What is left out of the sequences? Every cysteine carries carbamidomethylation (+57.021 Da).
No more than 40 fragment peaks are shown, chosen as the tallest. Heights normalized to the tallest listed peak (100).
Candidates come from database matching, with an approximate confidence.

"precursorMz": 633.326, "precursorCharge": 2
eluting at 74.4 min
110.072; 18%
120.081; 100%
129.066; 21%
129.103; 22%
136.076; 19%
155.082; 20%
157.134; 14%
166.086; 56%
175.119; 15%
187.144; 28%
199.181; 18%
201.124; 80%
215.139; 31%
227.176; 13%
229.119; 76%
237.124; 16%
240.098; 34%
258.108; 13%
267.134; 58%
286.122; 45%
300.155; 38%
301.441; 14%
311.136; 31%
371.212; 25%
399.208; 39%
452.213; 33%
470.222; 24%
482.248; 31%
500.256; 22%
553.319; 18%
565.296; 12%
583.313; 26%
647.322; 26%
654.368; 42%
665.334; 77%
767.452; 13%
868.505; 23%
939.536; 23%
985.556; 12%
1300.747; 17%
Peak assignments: 120.081 = Imm-F | 201.124 = a2 | 665.334 = y6 | 229.119 = b2 | 267.134 = y2 | 166.086 = y1 | 286.122 = internal PGM | 399.208 = internal IPGM | 300.155 = b3 | 215.139 = internal LT | 187.144 = internal LT-CO | 647.322 = y6-H2O | 583.313 = b6-H2O | 470.222 = b5-H2O | 500.256 = internal PGMLT | 155.082 = internal PG
Candidate: DLATSIPGMLTF
Posterior probability: 0.90
Formula: C57H92N12O18S; Monoisotopic mass: 1264.6373 Da; Explained intensity: 60%; Backbone bonds with an ion: 5 of 11; Protein match: Lysosomal alpha-glucosidase isoform X1 (gaa2, A0A8M3AXU8); Specificity: one end was not made by the enzyme; Order taken from the database: D1-L2, T4-I6, P7-L10

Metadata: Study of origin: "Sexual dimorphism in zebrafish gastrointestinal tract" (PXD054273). Sample origin: Danio rerio. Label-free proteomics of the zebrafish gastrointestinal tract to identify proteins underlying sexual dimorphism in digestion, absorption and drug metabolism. The sample: material: gastrointestinal tract. Cleaved with trypsin. Instrument: Q Exactive HF; fragmentation: HCD.